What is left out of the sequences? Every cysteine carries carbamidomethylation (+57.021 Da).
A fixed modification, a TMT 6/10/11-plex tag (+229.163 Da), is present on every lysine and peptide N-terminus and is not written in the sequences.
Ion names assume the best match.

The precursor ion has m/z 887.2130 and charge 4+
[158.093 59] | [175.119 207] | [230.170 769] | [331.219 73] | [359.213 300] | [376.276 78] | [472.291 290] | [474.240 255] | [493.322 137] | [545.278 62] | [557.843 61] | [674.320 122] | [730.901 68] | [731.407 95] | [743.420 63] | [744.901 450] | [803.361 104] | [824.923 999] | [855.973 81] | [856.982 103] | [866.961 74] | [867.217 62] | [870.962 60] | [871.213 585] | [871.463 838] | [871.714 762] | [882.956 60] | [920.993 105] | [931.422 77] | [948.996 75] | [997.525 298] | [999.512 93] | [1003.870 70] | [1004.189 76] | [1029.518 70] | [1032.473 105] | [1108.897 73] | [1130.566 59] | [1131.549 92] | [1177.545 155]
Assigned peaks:
y1-NH3 158.09
y1 175.12
tag ion 230.17
a1 331.22
b1 359.21
y4 472.29
b2 474.24
y7^2 493.32
b3 545.28
y8^2 557.84
b4 674.32
b9^2 744.90
b5 803.36
precursor-CH4SO^4 871.21
precursor-CH4SO^4+i 871.46
precursor-CH4SO^4+2i 871.71
precursor-NH3^4 882.96
b6 931.42
y17-CH4SO^2 997.53
b14^2 999.51
y17^2 1029.52
b7 1032.47
Best candidate: EDAEEQTVKPGPEEAM(+15.99)SEEGKVPLSR [98%]
Mods: oxidation on M16
Monoisotopic mass: 3544.8175 Da
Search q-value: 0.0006
Precursor neutral mass: 3544.823 Da
Order taken from the database: V8-K9, P10-E14, A15-E18, G20-V22, P23-S25

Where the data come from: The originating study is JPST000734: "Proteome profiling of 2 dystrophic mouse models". The specimen is from Mus musculus. Recorded for this sample: strain: C57BL/6 background; material: tibialis anterior muscle; health: mixed: healthy and Duchenne muscular dystrophy models; time: 16 weeks of age; multiplexed genotypes: wild type, mdx, mdx52 (3 mice each); fraction: IEF fraction 31. Cleaved with trypsin. Instrument used: Q Exactive. Fragmentation used: HCD.